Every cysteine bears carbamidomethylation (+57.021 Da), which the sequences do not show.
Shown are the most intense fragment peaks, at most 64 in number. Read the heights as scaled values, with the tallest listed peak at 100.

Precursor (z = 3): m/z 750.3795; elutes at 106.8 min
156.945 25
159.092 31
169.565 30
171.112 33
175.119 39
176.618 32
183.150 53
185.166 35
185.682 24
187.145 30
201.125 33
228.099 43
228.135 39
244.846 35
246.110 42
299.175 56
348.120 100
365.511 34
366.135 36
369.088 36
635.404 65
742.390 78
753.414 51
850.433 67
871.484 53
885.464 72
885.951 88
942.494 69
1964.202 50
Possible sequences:
1) DSYIASQ(+0.98)GPLLHTIEDFWR [good]
Elemental formula: C103H149N25O32
Calculated monoisotopic mass: 2248.0800 Da
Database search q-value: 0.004
Source protein: Receptor-type tyrosine-protein phosphatase alpha (Ptpra, P18052)
Location: 628-646
Order taken from the database: D1-Y3, S6-Q7, G8-W18
Peak annotations:
* 175.119 = y1 +R
* 742.390 = y12²⁺
* 850.433 = y14²⁺ +SQ(+0.98)
* 885.951 = y15²⁺ +A
* 942.494 = y16²⁺ +I
* 366.135 = b3 +DSY
* 348.120 = b3-H2O
* 159.092 = immonium W

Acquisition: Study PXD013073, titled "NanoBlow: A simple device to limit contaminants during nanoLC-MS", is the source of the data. Derived from Mus musculus. The study tests a simple gas-curtain device (NanoBlow) that keeps contaminant ions out of the mass spectrometer inlet during nanoLC-MS. A mouse brain tryptic digest was injected repeatedly at two peptide loads to follow contaminant build-up and peptide identifications over many injections. Experimental condition: material: brain tryptic digest; dose: 100 ng peptide injected. The peptides result from digestion with trypsin. Acquisition: HCD on Q Exactive.